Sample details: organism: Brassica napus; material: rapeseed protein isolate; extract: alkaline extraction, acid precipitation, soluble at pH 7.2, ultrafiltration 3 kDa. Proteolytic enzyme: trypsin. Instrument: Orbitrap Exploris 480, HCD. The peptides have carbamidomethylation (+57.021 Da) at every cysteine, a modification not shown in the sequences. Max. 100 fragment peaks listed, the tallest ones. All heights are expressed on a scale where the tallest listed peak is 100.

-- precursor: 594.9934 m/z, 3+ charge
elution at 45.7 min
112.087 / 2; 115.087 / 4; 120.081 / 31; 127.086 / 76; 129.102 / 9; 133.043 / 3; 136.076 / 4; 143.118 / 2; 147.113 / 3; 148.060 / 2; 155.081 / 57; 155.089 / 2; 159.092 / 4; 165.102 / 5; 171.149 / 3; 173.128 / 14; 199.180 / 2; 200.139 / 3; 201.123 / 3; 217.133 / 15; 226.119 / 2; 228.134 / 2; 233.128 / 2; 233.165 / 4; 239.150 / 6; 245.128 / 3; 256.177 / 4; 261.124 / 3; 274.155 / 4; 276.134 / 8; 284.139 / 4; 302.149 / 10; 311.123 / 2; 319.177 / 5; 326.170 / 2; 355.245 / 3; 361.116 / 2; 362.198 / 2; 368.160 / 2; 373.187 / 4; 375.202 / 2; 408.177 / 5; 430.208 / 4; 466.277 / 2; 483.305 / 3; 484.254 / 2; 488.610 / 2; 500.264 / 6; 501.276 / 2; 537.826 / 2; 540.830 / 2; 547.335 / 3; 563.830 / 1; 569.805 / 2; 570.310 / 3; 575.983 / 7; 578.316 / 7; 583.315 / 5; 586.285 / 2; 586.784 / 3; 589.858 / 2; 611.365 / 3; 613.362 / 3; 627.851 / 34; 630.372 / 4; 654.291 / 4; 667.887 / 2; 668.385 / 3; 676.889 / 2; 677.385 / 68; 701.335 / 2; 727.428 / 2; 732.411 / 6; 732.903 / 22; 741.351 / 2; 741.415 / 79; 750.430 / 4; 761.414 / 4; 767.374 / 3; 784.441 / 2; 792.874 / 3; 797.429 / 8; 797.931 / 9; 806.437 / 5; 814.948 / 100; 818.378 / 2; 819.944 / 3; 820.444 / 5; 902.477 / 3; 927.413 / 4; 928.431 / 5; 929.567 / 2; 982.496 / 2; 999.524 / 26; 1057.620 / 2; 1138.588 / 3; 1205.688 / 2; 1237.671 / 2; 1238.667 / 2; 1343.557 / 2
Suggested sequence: GPFQVVRPPLRQPYE (99%)
Modifications: none
Chemical formula: C83H127N23O21
Theoretical neutral mass: 1781.9577 Da
Mass error: +0.4 ppm
Bond coverage: 11 of 14
Precursor neutral mass: 1781.958 Da
Residues whose order the peaks leave open: P9-Q12
What each peak is: 148.060 [y1+] | 311.123 [y2+] | 408.177 [y3+] | 902.477 [y7+] | 999.524 [y8+] | 500.264 [y8++] | 578.316 [y9++] | 627.851 [y10++] | 677.385 [y11++] | 741.415 [y12++] | 814.948 [y13++] | 575.983 [y14+++] | 155.081 [b2+] | 302.149 [b3+] | 430.208 [b4+] | 784.441 [b7+] | 982.496 [y8-NH3+] | 569.805 [y9-NH3++] | 1237.671 [y10-NH3+] | 668.385 [y11-H2O++] | 732.411 [y12-H2O++] | 732.903 [y12-NH3++] | 806.437 [y13-NH3++] | 284.139 [b3-H2O+] | 127.086 [a2+] | 274.155 [a3+] | 200.139 [int QV-CO] | 217.133 [int PF-CO] | 226.119 [int QP] | 228.134 [int QV] | 233.128 [int PY-CO] | 245.128 [int PF] | 256.177 [int VR] | 261.124 [int PY] | 276.134 [int FQ] | 355.245 [int VVR] | 373.187 [int PFQ] | 375.202 [int FQV] | 483.305 [int QVVR] | 727.428 [int PFQVVR] | 112.087 [R-NH3 immonium] | 120.081 [F immonium] | 136.076 [Y immonium] | 570.310 [y9-NH3++ isotope] | 1238.667 [y10-NH3+ isotope]